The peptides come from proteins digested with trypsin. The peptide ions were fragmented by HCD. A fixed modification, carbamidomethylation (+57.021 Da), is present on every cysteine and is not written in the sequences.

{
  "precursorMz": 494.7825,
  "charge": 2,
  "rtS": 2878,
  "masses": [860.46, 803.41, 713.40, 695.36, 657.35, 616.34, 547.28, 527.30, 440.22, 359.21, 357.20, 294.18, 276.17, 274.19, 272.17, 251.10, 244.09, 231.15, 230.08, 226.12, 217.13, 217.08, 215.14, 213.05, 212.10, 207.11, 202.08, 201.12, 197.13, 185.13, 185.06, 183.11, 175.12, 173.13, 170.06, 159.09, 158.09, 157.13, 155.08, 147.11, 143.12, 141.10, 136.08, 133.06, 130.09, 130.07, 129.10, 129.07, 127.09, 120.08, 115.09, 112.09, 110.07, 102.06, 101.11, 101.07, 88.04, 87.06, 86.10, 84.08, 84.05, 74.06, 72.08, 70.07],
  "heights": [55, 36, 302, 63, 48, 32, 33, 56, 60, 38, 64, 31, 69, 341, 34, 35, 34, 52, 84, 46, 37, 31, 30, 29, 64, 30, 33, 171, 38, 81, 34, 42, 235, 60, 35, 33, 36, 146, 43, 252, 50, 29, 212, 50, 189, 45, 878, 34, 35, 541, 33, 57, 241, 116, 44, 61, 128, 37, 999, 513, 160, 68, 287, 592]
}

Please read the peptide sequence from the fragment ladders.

The precursor ion (m/z 494.7825, charge 2+) has a neutral mass of 987.550 Da.

y series, read from the C-terminus, beginning at water plus a proton (19.018):
y1 175.12: +156.10 = R
y2 274.19: +99.07 = V
y 616.34: +342.15 = an unresolved gap
y 713.40: +97.06 = P
y 860.46: +147.06 = F
From the final y ion to the full peptide (MH+): 128.10 = K

So far the sequence reads KFP<gap 342.15>VR, with masses in place of the unread parts.

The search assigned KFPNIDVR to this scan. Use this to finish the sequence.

NID weighs 342.154, for the gap of 342.15.
Peptide mass: 987.550 Da (calculated).

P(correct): 99%
Identified fragments: 70.07 -> immonium P, 72.08 -> immonium V, 84.08 -> immonium K-NH3, 86.10 -> immonium L/I, 87.06 -> immonium N, 88.04 -> immonium D, 101.11 -> a1, 112.09 -> immonium R-NH3, 120.08 -> immonium F, 158.09 -> y1-NH3, 175.12 -> y1, 212.10 -> internal-PN, 274.19 -> y2, 276.17 -> b2, 357.20 -> y6 2+, 440.22 -> internal-PNID, 616.34 -> y5, 713.40 -> y6, 860.46 -> y7